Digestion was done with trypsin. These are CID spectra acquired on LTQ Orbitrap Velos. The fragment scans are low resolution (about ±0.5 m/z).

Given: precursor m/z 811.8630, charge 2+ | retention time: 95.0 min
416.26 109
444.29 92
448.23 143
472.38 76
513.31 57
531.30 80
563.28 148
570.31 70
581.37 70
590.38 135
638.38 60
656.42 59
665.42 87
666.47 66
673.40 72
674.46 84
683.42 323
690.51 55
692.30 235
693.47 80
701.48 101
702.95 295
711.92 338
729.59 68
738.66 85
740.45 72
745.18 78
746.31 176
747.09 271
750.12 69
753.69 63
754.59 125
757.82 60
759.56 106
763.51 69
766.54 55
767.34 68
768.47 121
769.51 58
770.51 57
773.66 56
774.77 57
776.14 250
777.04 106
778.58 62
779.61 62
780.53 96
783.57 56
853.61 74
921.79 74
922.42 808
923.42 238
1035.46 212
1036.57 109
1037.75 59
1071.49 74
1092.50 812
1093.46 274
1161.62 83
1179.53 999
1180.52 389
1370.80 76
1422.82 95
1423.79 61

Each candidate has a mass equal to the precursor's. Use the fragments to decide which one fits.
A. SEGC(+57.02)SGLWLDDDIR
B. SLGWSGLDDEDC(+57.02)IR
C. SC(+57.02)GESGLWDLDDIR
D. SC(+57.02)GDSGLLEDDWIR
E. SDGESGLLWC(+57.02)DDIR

B.

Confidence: confident
Marked peaks:
mz,ion
1179.53,y10
1092.50,y9
922.42,y7
1180.52,y10 isotope
711.92,y12++
683.42,y11++ or b7-H2O
702.95,y12-H2O++
1093.46,y9 isotope
923.42,y7 isotope
692.30,y5
1035.46,y8
563.28,y4
448.23,y3
590.38,y10++
768.47,y13++
1036.57,y8 isotope
416.26,a4
759.56,y13-H2O++
701.48,b7
444.29,b4
674.46,y11-H2O++ or y5-H2O
531.30,b5
693.47,y5 isotope
673.40,a7
570.31,b6-H2O
513.31,b5-H2O